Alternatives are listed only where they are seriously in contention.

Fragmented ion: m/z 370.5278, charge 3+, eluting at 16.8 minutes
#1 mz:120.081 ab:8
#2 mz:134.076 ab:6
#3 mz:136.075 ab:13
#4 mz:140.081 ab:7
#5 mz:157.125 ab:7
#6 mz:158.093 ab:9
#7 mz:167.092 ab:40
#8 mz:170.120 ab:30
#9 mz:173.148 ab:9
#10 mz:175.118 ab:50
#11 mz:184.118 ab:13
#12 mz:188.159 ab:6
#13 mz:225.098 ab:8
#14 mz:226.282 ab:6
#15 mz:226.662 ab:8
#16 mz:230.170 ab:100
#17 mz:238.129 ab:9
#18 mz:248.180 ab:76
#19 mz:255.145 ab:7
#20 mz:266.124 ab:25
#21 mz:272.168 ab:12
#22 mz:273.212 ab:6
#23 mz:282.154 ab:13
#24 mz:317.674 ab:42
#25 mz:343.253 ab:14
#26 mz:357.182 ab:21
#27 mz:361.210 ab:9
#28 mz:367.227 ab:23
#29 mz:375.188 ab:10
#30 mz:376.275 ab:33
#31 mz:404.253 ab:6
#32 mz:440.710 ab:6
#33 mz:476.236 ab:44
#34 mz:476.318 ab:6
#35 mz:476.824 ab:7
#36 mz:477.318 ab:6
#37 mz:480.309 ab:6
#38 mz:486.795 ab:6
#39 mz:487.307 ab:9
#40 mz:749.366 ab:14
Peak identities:
175.118	y_1
272.168	y_2
282.154	y_4^2
317.674	y_5^2
749.366	y_6
375.188	y_6^2
361.210	b_1
476.236	b_2
158.093	y_1-NH3
255.145	y_2-NH3
230.170	cleaved tag
Possible sequences:
- (+229.16)-MDAH(+57.02)PPR | 75%

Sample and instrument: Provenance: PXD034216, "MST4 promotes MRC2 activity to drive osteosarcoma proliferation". Source species: Homo sapiens. Conditions of this sample: strain: SaOS-2; material: osteosarcoma cells; tmt mix: MST4 overexpression and empty vector control, three replicates each. Peptides were generated by digestion with trypsin. Which instrument and fragmentation? Orbitrap Fusion and HCD.